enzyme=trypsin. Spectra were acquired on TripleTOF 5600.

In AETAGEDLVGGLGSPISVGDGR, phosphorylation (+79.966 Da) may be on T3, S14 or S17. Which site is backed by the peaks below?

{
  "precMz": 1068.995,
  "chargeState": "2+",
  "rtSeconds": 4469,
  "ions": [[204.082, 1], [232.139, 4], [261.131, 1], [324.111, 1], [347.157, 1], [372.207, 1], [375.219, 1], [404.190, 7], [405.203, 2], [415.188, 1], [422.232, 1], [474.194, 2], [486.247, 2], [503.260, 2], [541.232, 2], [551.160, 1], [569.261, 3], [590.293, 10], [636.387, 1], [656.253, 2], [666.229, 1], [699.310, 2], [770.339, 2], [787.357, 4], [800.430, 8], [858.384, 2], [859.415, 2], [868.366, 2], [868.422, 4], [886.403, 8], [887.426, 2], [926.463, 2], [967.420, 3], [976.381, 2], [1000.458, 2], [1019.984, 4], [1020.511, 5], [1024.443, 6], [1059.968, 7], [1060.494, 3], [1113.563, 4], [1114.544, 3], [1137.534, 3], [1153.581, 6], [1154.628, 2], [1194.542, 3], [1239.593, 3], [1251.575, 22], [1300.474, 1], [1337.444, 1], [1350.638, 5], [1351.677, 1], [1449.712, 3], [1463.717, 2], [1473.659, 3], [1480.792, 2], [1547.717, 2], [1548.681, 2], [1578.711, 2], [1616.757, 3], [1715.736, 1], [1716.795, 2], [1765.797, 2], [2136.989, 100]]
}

Position of the modification: S14. Written out: AETAGEDLVGGLGS(ph)PISVGDGR. Placement on S14 fits y6 at 590.293, y8 at 800.430 and b16 at 1547.717; placement on S17 does not. What is seen for b9 at 886.403, y10 at 1024.443 and y13 at 1251.575 fits S14 and does not fit T3.

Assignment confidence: confident
Assigned peaks: 2136.989 precursor; 1251.575 y13; 590.293 y6; 886.403 b9; 800.430 y8; 404.190 y4; 1059.968 precursor-18(2+); 1153.581 y13-98; 1024.443 y10; 1350.638 y14; 787.357 b8; 232.139 y2; 1113.563 b12; 967.420 y9; 1239.593 b14-98; 569.261 y11(2+); 1194.542 y12; 1060.494 precursor-17(2+); 1137.534 y11; 1449.712 b16-98; 1463.717 y15; 926.463 y10-98; 503.260 y5; 656.253 b7-18; 1000.458 b11; 541.232 b6-18; 1480.792 y16-98; 1547.717 b16